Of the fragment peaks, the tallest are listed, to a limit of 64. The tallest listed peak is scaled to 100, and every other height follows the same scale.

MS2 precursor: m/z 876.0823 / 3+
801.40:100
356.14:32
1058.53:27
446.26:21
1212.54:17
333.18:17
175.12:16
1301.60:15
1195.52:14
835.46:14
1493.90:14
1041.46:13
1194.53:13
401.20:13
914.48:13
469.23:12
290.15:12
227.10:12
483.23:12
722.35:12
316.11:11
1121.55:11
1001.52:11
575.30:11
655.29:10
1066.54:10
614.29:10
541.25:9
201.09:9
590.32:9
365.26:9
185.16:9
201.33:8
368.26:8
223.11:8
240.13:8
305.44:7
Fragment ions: y3 +GEK = 333.18, y4 +L = 446.26, y5 +E = 575.30, y7 +PE = 801.40, y7^2 = 401.20, y8 +I = 914.48, y9 +S = 1001.52, y10 +G = 1058.53, y13 +GDA = 1301.60, b10 = 1212.54, y12-NH3^2 = 614.29, b2-NH3 = 240.13, b4-NH3 = 483.23, b10-H2O = 1194.53, b10-NH3 = 1195.52, internal-AE = 201.09, internal-PE = 227.10, internal-AED = 316.11, internal-PEE = 356.14, internal-IPEE = 469.23, internal-PEELGE = 655.29
Candidate peptides:
1) QKGWSYFAEDIGDAGSIPEELGEK	good, 90%
Calculated mass: 2625.2235 Da; Error: +0.6 ppm; Bond coverage: 9 of 23; Protein match: rRNA processing protein RCL1 (RCL1, Q08096); Protein's organism: Saccharomyces cerevisiae; Precursor neutral mass: 2625.225 Da

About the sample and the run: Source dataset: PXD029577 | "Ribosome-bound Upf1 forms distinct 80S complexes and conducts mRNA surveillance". Sampled organism(s): Saccharomyces cerevisiae. Recorded for this sample: method: Orbitrap Fusion Lumos, C-terminal FLAG tag dataset. The protease used was trypsin.